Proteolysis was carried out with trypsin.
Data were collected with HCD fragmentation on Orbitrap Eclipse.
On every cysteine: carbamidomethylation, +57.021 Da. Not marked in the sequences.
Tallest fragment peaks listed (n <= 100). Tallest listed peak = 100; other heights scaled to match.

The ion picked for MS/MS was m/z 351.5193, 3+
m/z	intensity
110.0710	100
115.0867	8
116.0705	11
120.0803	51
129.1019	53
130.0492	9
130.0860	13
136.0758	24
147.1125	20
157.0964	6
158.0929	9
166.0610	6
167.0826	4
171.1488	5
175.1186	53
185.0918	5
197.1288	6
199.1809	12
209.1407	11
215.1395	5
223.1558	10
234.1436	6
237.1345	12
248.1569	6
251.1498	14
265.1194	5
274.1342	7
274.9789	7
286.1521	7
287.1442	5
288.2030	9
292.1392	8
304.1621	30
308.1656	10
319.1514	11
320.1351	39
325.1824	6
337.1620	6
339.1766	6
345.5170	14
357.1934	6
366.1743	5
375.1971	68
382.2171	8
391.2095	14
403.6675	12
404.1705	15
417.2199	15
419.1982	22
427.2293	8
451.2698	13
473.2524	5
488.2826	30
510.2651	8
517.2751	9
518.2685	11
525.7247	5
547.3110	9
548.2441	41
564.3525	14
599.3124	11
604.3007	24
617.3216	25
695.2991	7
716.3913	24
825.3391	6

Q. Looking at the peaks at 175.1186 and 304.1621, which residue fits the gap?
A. The gap comes to 129.0435. The residue that fits is glutamate (E), residue mass 129.0426.

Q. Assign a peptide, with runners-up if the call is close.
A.
1) QAHVELAER, probability 99%

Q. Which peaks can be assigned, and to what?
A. 110.0710 = immonium H, 158.0929 = y1-NH3, 175.1186 = y1, 209.1407 = int HV-CO, 237.1345 = int HV, 274.1342 = b5-H2O 2+, 286.1521 = y2-H2O, 304.1621 = y2, 319.1514 = b3-H2O, 320.1351 = b3-NH3, 337.1620 = b3, 345.5170 = p-H2O 3+, 366.1743 = int HVE, 375.1971 = y3, 419.1982 = b4-NH3, 427.2293 = y7 2+, 488.2826 = y4, 548.2441 = b5-NH3, 599.3124 = y5-H2O, 617.3216 = y5, 716.3913 = y6

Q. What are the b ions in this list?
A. b3.

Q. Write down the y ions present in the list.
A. y1, y2, y3, y4, y5, y6 and y7.

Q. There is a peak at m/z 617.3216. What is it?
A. The signal at m/z 617.3216 corresponds to y5, namely the last 5 residues (ELAER), charge 1+.